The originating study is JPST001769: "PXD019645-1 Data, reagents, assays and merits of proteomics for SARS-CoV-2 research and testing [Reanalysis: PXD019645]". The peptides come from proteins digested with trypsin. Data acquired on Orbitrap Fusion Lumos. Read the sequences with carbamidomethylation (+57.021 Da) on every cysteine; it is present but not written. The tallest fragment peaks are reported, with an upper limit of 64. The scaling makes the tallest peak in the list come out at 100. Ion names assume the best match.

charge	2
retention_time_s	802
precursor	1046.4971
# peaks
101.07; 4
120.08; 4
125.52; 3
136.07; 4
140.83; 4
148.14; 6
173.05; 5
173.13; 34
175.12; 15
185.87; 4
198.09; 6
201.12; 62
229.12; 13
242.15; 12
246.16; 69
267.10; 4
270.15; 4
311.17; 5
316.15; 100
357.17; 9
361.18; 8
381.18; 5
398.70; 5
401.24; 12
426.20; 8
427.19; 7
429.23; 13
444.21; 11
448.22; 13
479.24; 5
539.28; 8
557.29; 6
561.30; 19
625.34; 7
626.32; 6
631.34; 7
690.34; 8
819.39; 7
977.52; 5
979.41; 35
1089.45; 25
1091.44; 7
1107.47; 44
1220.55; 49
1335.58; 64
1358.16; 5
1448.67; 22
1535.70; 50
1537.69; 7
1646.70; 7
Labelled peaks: 175.12 y1, 246.16 y2, 361.18 y3, 448.22 y4, 561.30 y5, 690.34 y6, 819.39 y7, 979.41 y8, 1107.47 y9, 1220.55 y10, 1335.58 y11, 1448.67 y12, 1535.70 y13, 201.12 b2, 316.15 b3, 429.23 b4, 557.29 b5, 1089.45 y9-H2O, 539.28 b5-H2O, 173.13 a2, 401.24 a4, 229.12 int. LD, 242.15 int. IQ, 357.17 int. DIQ, 444.21 int. DIQS, 101.07 Q immonium
Potential peptides:
1) SLDIQSLDIQCEELSDAR (confidence 99%)
Calculated monoisotopic mass: 2090.9790 Da
Explained intensity: 84%
Bond coverage: 16 of 17
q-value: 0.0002
Neutral mass: 2090.980 Da